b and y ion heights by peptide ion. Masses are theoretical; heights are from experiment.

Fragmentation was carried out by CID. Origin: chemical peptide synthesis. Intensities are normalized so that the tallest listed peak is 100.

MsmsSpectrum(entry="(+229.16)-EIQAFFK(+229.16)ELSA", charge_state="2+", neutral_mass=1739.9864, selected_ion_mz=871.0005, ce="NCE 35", data=[(359.213, 16, "b1"), (472.297, 14, "b2"), (571.326, 2, "y8(2+)"), (600.355, 23, "b3"), (661.897, 32, "b7(2+)"), (671.393, 14, "b4"), (691.898, 2, "y10(2+)"), (726.419, 100, "b8(2+)"), (776.472, 15, "y5"), (782.961, 78, "b9(2+)"), (818.461, 17, "b5"), (826.477, 32, "b10(2+)"), (923.540, 16, "y6"), (965.529, 11, "b6"), (1070.608, 18, "y7"), (1141.646, 21, "y8"), (1269.704, 15, "y9"), (1382.788, 12, "y10")])

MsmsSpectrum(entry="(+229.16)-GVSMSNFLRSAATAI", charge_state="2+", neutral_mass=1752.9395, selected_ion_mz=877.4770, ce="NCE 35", data=[(287.192, 9, "b1"), (345.201, 6, "y7(2+)"), (375.224, 6, "y4"), (386.260, 16, "b2"), (446.261, 3, "y5"), (473.292, 12, "b3"), (532.298, 3, "y10(2+)"), (533.293, 3, "y6"), (575.814, 12, "y11(2+)"), (604.333, 12, "b4"), (611.334, 22, "b9(2+)"), (641.335, 6, "y12(2+)"), (654.850, 25, "b10(2+)"), (689.394, 56, "y7"), (690.369, 34, "b11(2+)"), (691.365, 12, "b5"), (725.887, 28, "b12(2+)"), (734.385, 34, "y14(2+)"), (776.411, 75, "b13(2+)"), (802.478, 44, "y8"), (805.408, 34, "b6"), (811.930, 100, "b14(2+)"), (949.547, 6, "y9"), (952.476, 25, "b7"), (1063.589, 9, "y10"), (1065.560, 22, "b8"), (1150.621, 16, "y11"), (1221.661, 6, "b9"), (1281.662, 12, "y12"), (1368.694, 34, "y13"), (1450.767, 3, "b12"), (1467.762, 9, "y14")])

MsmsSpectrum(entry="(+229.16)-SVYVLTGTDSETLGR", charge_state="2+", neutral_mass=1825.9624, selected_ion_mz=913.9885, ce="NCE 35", data=[(317.202, 14, "b1"), (345.224, 2, "y3"), (389.190, 1, "y7(2+)"), (416.271, 31, "b2"), (446.272, 15, "y4"), (575.315, 3, "y5"), (579.334, 52, "b3"), (662.347, 100, "y6"), (678.402, 64, "b4"), (706.357, 2, "y13(2+)"), (777.374, 7, "y7"), (791.486, 51, "b5"), (878.421, 9, "y8"), (892.534, 43, "b6"), (935.443, 34, "y9"), (949.556, 6, "b7"), (1036.491, 47, "y10"), (1050.603, 6, "b8"), (1149.575, 56, "y11"), (1165.630, 65, "b9"), (1248.643, 32, "y12"), (1252.662, 3, "b10"), (1381.705, 12, "b11"), (1411.706, 47, "y13"), (1482.753, 4, "b12"), (1510.775, 14, "y14"), (1595.837, 2, "b13"), (1652.858, 7, "b14")])

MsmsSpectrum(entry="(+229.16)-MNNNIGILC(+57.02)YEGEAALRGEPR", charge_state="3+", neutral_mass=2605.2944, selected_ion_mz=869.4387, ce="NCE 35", data=[(272.172, 13, "y2"), (361.211, 2, "b1"), (435.251, 2, "y8(2+)"), (458.236, 3, "y4"), (475.254, 1, "b2"), (528.283, 6, "y10(2+)"), (589.297, 2, "b3"), (614.337, 1, "y5"), (674.336, 2, "y12(2+)"), (703.339, 7, "b4"), (727.421, 2, "y6"), (754.352, 1, "y13(2+)"), (798.458, 1, "y7"), (810.894, 2, "y14(2+)"), (816.424, 6, "b5"), (873.445, 4, "b6"), (895.946, 3, "y16(2+)"), (952.488, 3, "y17(2+)"), (986.529, 7, "b7"), (1009.510, 2, "y18(2+)"), (1055.559, 2, "y10"), (1066.531, 4, "y19(2+)"), (1075.040, 3, "b17(2+)"), (1099.613, 5, "b8"), (1103.551, 9, "b18(2+)"), (1123.553, 7, "y20(2+)"), (1168.072, 100, "b19(2+)"), (1216.599, 6, "b20(2+)"), (1259.644, 2, "b9"), (1422.707, 2, "b10"), (1551.750, 3, "b11"), (1737.814, 1, "b13")])

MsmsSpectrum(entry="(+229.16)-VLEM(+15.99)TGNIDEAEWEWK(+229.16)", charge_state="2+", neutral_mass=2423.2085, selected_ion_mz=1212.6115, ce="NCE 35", data=[(376.276, 41, "y1"), (442.323, 14, "b2"), (562.355, 80, "y2"), (571.365, 52, "b3"), (661.317, 5, "y8(2+)"), (691.398, 45, "y3"), (717.859, 8, "y9(2+)"), (819.448, 5, "b5"), (853.915, 30, "y12(2+)"), (876.470, 22, "b6"), (877.477, 73, "y4"), (927.432, 5, "y13(2+)"), (990.513, 41, "b7"), (991.954, 48, "y14(2+)"), (1006.520, 53, "y5"), (1048.496, 19, "y15(2+)"), (1077.557, 55, "y6"), (1103.597, 73, "b8"), (1218.624, 14, "b9"), (1321.626, 100, "y8"), (1347.666, 42, "b10"), (1418.703, 9, "b11"), (1434.710, 39, "y9"), (1547.746, 19, "b12"), (1548.753, 30, "y10"), (1605.775, 31, "y11"), (1706.822, 36, "y12"), (1733.825, 22, "b13"), (1853.858, 17, "y13"), (1862.868, 19, "b14"), (1982.900, 19, "y14")])

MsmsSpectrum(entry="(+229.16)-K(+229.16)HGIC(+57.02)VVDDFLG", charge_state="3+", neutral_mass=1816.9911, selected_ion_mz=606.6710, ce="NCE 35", data=[(189.123, 2, "y2"), (447.800, 1, "b4(2+)"), (566.246, 6, "y5"), (577.349, 3, "b6(2+)"), (587.428, 2, "b1"), (626.884, 5, "b7(2+)"), (684.397, 6, "b8(2+)"), (741.911, 29, "b9(2+)"), (815.445, 100, "b10(2+)")])

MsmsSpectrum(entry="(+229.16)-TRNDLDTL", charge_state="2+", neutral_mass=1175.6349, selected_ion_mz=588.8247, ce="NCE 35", data=[(233.150, 1, "y2"), (358.698, 32, "b4(2+)"), (415.240, 3, "b5(2+)"), (423.719, 5, "y7(2+)"), (472.754, 100, "b6(2+)"), (487.319, 1, "b2"), (523.277, 10, "b7(2+)"), (716.389, 2, "b4"), (829.473, 1, "b5"), (944.500, 3, "b6")])

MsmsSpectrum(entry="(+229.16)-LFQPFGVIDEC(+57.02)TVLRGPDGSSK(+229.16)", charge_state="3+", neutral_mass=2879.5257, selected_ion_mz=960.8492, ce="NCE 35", data=[(343.254, 9, "b1"), (376.276, 2, "y1"), (463.308, 3, "y2"), (490.323, 13, "b2"), (516.785, 1, "y8(2+)"), (607.361, 61, "y4"), (618.381, 27, "b3"), (622.862, 1, "y10(2+)"), (673.385, 1, "y11(2+)"), (722.388, 1, "y5"), (753.401, 12, "y12(2+)"), (817.922, 20, "y13(2+)"), (862.502, 4, "b5"), (875.436, 3, "y14(2+)"), (876.462, 17, "y7"), (919.524, 4, "b6"), (931.978, 5, "y15(2+)"), (981.512, 2, "y16(2+)"), (1003.043, 10, "b15(2+)"), (1010.023, 8, "y17(2+)"), (1018.592, 7, "b7"), (1031.553, 2, "b16(2+)"), (1032.564, 2, "y8"), (1083.557, 4, "y18(2+)"), (1132.083, 67, "y19(2+)"), (1137.593, 100, "b18(2+)"), (1145.648, 2, "y9"), (1166.104, 1, "b19(2+)"), (1196.112, 4, "y20(2+)"), (1244.716, 1, "y10"), (1246.703, 17, "b9"), (1253.136, 3, "b21(2+)"), (1269.647, 26, "y21(2+)"), (1345.764, 2, "y11"), (1375.746, 4, "b10"), (1634.837, 3, "y13"), (1636.824, 1, "b12"), (1749.864, 1, "y14")])

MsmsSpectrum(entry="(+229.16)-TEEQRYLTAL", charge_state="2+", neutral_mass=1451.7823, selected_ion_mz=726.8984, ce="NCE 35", data=[(304.187, 1, "y3"), (331.218, 11, "b1"), (437.235, 34, "b5(2+)"), (460.260, 38, "b2"), (497.272, 1, "y8(2+)"), (518.767, 16, "b6(2+)"), (561.793, 38, "y9(2+)"), (575.309, 31, "b7(2+)"), (580.334, 1, "y5"), (589.303, 90, "b3"), (625.833, 65, "b8(2+)"), (661.351, 100, "b9(2+)"), (717.362, 81, "b4"), (736.435, 7, "y6"), (864.494, 100, "y7"), (873.463, 8, "b5"), (993.536, 38, "y8"), (1036.526, 3, "b6"), (1122.579, 24, "y9"), (1149.610, 11, "b7"), (1250.658, 4, "b8"), (1321.695, 2, "b9")])

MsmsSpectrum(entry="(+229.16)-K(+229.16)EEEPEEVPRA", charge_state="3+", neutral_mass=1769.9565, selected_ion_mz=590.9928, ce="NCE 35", data=[(294.218, 4, "b1(2+)"), (343.209, 7, "y3"), (358.739, 16, "b2(2+)"), (399.211, 4, "y7(2+)"), (423.260, 32, "b3(2+)"), (442.277, 28, "y4"), (487.782, 81, "b4(2+)"), (528.254, 6, "y9(2+)"), (536.308, 5, "b5(2+)"), (571.320, 19, "y5"), (600.829, 26, "b6(2+)"), (665.351, 100, "b7(2+)"), (700.362, 7, "y6"), (714.885, 41, "b8(2+)"), (716.471, 8, "b2"), (763.411, 6, "b9(2+)"), (797.415, 40, "y7"), (845.513, 3, "b3"), (926.458, 8, "y8"), (974.556, 6, "b4"), (1055.500, 4, "y9"), (1184.543, 1, "y10")])

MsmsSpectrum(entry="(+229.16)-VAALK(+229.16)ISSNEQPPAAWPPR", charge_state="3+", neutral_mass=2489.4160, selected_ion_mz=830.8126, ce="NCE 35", data=[(329.239, 2, "b1"), (369.224, 5, "y3"), (400.276, 2, "b2"), (446.245, 3, "y8(2+)"), (471.313, 8, "b3"), (527.873, 6, "b6(2+)"), (555.304, 3, "y4"), (571.389, 6, "b7(2+)"), (574.796, 1, "y10(2+)"), (584.397, 2, "b4"), (614.905, 2, "b8(2+)"), (626.341, 2, "y5"), (631.817, 2, "y11(2+)"), (671.927, 4, "b9(2+)"), (675.333, 2, "y12(2+)"), (697.378, 4, "y6"), (718.849, 2, "y13(2+)"), (736.448, 15, "b10(2+)"), (775.392, 2, "y14(2+)"), (794.431, 100, "y7"), (800.477, 35, "b11(2+)"), (849.004, 3, "b12(2+)"), (891.484, 18, "y8"), (897.530, 2, "b13(2+)"), (933.048, 4, "b14(2+)"), (941.655, 2, "b5"), (954.020, 3, "y15(2+)"), (968.567, 5, "b15(2+)"), (1010.562, 4, "y16(2+)"), (1019.542, 6, "y9"), (1046.081, 3, "y17(2+)"), (1054.739, 2, "b6"), (1061.607, 3, "b16(2+)"), (1081.600, 5, "y18(2+)"), (1110.133, 1, "b17(2+)"), (1148.585, 2, "y10"), (1158.659, 5, "b18(2+)"), (1262.628, 1, "y11"), (1349.660, 2, "y12"), (1436.692, 3, "y13"), (1599.947, 5, "b11")])